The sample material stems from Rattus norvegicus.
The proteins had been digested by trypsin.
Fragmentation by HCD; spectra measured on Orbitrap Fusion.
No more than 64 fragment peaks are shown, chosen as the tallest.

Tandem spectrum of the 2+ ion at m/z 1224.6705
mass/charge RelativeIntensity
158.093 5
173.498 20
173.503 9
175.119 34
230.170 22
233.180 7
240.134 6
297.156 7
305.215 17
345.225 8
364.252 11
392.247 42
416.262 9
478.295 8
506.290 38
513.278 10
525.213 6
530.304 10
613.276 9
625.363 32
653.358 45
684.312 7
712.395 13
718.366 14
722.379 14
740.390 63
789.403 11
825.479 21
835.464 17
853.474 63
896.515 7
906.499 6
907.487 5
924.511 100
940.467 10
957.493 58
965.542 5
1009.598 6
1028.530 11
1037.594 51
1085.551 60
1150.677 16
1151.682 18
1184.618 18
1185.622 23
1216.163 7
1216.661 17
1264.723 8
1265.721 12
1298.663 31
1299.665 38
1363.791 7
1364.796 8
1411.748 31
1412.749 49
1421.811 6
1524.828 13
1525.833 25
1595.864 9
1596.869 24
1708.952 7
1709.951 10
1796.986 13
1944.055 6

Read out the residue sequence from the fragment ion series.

The precursor appears at m/z 1224.6705 with charge 2+; its neutral mass is 2447.326 Da.

From the C-terminus, the y series, with water plus one proton (19.018) as its origin:
y1 175.119: +156.101 = R
y3 345.225: +170.106 = a gap (could be A + V, or G + L/I, in either order)
y4 416.262: +71.037 = A
y5 530.304: +114.042 = N
y7 718.366: +188.062 = a gap (could be G + M, or S + T, in either order)
y8 789.403: +71.037 = A
y10 957.493: +168.090 = a gap (could be A + P, in either order)
y11 1028.530: +71.037 = A
y12 1085.551: +57.021 = G
y13 1184.618: +99.067 = V
y14 1298.663: +114.045 = N
y15 1411.748: +113.085 = L/I
y16 1524.828: +113.080 = L/I
y17 1595.864: +71.036 = A
y18 1708.952: +113.088 = L/I
Subtract the last y ion from the whole peptide (MH+): 739.38 = a gap, not read here

The b-ion series, read from the N-terminus, with a start of 1.007 (one proton):
b1 392.247: +391.240 = S with the terminal +304.21
b2 506.290: +114.043 = N
b3 653.358: +147.068 = F
b4 740.390: +87.032 = S
b5 853.474: +113.084 = L/I
b6 924.511: +71.037 = A
b7 1037.594: +113.083 = L/I
b8 1150.677: +113.083 = L/I
b9 1264.723: +114.046 = N
b10 1363.791: +99.068 = V

Combined: (tmtpro)-SNFSLALLNVGA[168.090 Da]A[188.062 Da]NA[170.106 Da]R. These steps give only the mass of each gap. Any L could be I.

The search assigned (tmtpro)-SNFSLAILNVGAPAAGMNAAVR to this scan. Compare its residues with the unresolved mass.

The gap of 168.090 is PA, calculated 168.090.
The gap of 188.062 is GM, calculated 188.062.
The gap of 170.106 is AV, calculated 170.106.
Calculated mass 2447.328 Da; observed 2447.326 Da.

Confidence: high, 99%
Peak labels:
924.51	b6
853.47	b5
740.39	b4
1085.55	y12
957.49	y10
1037.59	b7
1412.75	y15 13C
653.36	b3
392.25	b1
1299.67	y14 13C
506.29	b2
175.12	y1
625.36	a3
1298.66	y14
1411.75	y15
1185.62	y13 13C
825.48	a5
1184.62	y13
1151.68	b8 13C
835.46	b5-18
1216.66	parent-17^2+ 13C
305.22	cleaved tag
1150.68	b8
722.38	b4-18
718.37	y7
1524.83	y16
712.40	a4
1265.72	b9 13C
364.25	a1
789.40	y8
1028.53	y11
513.28	y5-17
940.47	y10-17
530.30	y5
1709.95	y18 13C
1595.86	y17
416.26	y4
1364.80	b10 13C
478.30	a2
1264.72	b9
345.23	y3
1363.79	b10
297.16	int. GAPA
1216.16	parent-17^2+
1708.95	y18
896.52	a6
1009.60	a7
240.13	int. APA
906.50	b6-18
907.49	b6-17
158.09	y1-17